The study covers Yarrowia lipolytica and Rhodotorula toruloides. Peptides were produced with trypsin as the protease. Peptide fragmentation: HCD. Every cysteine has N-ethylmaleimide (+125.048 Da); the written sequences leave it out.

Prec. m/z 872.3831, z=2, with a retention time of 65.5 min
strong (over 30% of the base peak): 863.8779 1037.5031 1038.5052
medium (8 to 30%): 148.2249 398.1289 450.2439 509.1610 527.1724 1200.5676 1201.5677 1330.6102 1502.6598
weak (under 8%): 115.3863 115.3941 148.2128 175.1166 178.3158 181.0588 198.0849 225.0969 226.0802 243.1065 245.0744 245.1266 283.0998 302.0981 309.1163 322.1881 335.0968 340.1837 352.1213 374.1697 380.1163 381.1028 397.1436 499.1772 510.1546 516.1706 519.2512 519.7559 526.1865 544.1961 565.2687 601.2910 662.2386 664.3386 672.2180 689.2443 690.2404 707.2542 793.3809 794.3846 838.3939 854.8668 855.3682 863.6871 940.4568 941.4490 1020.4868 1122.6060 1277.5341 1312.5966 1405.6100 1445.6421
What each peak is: y1 175.1166 | y2 322.1881 | y3 450.2439 | y4 565.2687 | y5 664.3386 | y6 793.3809 | y7 940.4568 | y8 1037.5031 | y8++ 519.2512 | y9 1200.5676 | b2 243.1065 | b5 544.1961 | b6 707.2542 | y8-NH3 1020.4868 | y10-NH3 1312.5966 | b2-H2O 225.0969 | b2-NH3 226.0802 | b3-NH3 283.0998 | b4-H2O 397.1436 | b4-NH3 398.1289 | b5-H2O 526.1865 | b5-NH3 527.1724 | b6-H2O 689.2443 | b6-NH3 690.2404 | p-NH3++ 863.8779 | int(DE) 245.0744 | int(PF) 245.1266 | int(GDE) 302.0981 | int(PFE) 374.1697
Peptide: QNGDEYPFEVDQFR
Confidence: 99%
Close rivals: none in contention
Calculated mass: 1742.7536 Da
Mass error: -1.1 ppm
Matched intensity: 50%
Bonds covered: 10 of 13
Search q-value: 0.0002